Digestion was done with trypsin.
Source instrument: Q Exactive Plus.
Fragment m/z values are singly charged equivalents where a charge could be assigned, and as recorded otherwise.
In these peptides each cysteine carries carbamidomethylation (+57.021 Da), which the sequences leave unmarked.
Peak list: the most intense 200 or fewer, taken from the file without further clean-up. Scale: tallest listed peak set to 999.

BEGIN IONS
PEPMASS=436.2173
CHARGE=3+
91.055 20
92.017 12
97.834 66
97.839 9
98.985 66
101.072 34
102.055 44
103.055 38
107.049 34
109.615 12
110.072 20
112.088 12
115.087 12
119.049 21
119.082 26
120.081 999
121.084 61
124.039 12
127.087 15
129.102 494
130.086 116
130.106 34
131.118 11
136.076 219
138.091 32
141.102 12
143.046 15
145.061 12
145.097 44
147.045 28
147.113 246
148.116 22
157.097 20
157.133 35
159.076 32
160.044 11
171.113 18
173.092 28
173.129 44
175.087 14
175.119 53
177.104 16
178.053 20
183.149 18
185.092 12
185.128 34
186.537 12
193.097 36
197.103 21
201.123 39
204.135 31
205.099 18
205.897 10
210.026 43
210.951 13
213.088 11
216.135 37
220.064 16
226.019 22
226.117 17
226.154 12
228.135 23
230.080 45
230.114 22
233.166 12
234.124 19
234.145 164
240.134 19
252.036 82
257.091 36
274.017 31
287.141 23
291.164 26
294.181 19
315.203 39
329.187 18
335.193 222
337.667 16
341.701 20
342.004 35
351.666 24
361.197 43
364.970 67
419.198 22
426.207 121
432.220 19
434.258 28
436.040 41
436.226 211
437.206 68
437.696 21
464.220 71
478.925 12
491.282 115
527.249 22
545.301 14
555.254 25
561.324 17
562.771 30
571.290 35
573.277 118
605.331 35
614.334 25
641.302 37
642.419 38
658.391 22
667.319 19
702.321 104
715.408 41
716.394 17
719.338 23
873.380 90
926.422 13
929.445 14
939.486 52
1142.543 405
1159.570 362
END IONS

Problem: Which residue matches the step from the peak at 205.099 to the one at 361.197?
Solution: The gap equals 156.098 and corresponds to arginine (R), which has a residue mass of 156.101.

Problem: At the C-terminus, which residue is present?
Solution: Lysine [K].

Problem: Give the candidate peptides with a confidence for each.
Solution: FGRPDENGVTSK
Conf.: very high, 99%
Not ruled out: none in contention

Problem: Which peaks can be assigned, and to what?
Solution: 102.055 Imm-E, 112.088 Imm-R-NH3, 120.081 Imm-F, 121.084 Imm-F+i, 129.102 y1-H2O, 130.086 y1-NH3, 130.106 y1-H2O+i, 147.113 y1, 148.116 y1+i, 157.097 GV internal, 173.129 VT-CO internal, 177.104 a2, 185.092 PD-CO internal, 201.123 VT internal, 205.099 b2, 213.088 PD internal, 216.135 y2-H2O, 234.145 y2, 287.141 b5^2, 335.193 y3, 351.666 b6^2, 361.197 b3, 426.207 GRPD internal, 434.258 y4, 491.282 y5, 571.290 y11-H2O^2, 573.277 b5, 605.331 y6, 702.321 b6, 873.380 b8, 1159.570 y11

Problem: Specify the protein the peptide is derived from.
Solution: Peptidase M1 membrane alanine aminopeptidase domain-containing protein (SAMN05444388_101130, A0A1M5FVS1), residues 405 to 416.